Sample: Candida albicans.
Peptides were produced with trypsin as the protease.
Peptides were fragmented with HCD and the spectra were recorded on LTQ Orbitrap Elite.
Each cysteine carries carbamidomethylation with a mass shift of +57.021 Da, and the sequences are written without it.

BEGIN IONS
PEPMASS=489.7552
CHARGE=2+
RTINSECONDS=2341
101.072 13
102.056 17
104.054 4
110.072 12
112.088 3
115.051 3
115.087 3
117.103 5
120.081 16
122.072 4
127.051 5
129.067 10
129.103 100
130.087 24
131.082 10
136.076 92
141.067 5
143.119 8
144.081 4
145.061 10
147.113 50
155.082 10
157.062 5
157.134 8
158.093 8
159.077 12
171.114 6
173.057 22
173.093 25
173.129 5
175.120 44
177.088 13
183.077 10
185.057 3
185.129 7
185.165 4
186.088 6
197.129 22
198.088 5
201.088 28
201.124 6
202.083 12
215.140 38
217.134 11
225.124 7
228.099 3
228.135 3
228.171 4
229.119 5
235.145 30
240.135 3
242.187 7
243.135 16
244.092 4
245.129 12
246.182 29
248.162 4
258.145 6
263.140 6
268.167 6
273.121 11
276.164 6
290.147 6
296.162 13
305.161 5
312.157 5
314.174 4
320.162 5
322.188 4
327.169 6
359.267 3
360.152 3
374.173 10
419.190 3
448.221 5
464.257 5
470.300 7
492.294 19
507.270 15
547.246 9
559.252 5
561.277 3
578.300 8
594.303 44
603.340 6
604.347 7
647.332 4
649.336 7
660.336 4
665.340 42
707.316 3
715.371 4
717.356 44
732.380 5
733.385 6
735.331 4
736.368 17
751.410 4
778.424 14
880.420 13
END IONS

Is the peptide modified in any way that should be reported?
No, none to report.

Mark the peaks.
* 102.056 = a1
* 104.054 = M immonium
* 129.103 = y1-H2O
* 130.087 = y1-NH3
* 147.113 = y1
* 215.140 = a2
* 225.124 = b2-H2O
* 228.171 = y2-H2O
* 243.135 = b2
* 246.182 = y2
* 312.157 = b3-H2O
* 464.257 = y4
* 561.277 = y5-NH3
* 578.300 = y5
* 649.336 = y6
* 736.368 = y7

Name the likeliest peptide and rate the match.
ELSANSMVK
Confidence: 90%
Apparently also in the isolation window: EALASGQFR (2+, m/z 489.75): y1 175.120, b2 201.088, b3 314.174, y2 322.188, y4 507.270, y5 594.303, y6 665.340, y7 778.424